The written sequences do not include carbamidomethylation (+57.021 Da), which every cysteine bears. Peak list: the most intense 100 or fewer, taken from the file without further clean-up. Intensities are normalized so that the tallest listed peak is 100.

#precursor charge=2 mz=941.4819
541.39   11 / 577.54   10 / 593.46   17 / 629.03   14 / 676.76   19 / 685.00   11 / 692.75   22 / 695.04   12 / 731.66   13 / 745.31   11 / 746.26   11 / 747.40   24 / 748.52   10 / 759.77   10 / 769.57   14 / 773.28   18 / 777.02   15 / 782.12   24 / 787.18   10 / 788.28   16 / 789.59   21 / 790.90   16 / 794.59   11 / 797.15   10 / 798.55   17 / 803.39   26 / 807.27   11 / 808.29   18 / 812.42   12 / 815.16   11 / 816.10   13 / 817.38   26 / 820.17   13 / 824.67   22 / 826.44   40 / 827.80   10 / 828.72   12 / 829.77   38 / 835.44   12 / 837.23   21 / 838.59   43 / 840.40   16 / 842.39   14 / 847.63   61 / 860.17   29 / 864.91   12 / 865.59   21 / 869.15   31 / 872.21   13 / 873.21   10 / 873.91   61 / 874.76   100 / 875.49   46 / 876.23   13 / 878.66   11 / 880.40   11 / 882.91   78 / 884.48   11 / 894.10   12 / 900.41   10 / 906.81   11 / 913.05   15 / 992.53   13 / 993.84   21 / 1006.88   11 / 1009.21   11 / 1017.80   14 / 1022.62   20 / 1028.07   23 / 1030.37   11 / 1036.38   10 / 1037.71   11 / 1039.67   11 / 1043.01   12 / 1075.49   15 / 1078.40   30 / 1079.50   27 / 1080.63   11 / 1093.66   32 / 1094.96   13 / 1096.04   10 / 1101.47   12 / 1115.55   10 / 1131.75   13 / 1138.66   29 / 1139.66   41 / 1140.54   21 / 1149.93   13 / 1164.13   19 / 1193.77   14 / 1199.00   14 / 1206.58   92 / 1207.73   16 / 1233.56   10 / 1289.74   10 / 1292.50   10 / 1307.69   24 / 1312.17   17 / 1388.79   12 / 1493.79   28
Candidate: DVHLQVDQSAITGESLAV
Conf.: confident
Monoisotopic mass: 1880.9480 Da; Share of listed intensity explained: 21%; Cleavages seen: 9 of 17; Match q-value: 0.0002; Protein's organism: Schizosaccharomyces pombe; Neutral mass: 1880.949 Da; Order taken from the database: D1-Q5, V6-D7, Q8-S9, G13-E14, S15-L16
Explained peaks: 789.59 = y8, 1289.74 = y13, 593.46 = b5, 807.27 = b7, 1022.62 = b9, 1093.66 = b10, 1206.58 = b11, 1307.69 = b12, 1493.79 = b14, 847.63 = b16^2, 882.91 = b17^2, 1075.49 = y11 or b10-18, 1207.73 = b11 13C

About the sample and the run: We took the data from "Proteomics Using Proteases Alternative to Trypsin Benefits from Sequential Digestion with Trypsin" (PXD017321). Organism of origin: Schizosaccharomyces pombe OY26. Sample details: strain: oy26; material: whole cell lysate; extract: in-gel digest with AspN. Proteins were cut into peptides with Asp-N. Spectra from LTQ Orbitrap Elite, fragmentation method CID. Low-resolution MS/MS; allow 0.5 m/z on fragment masses.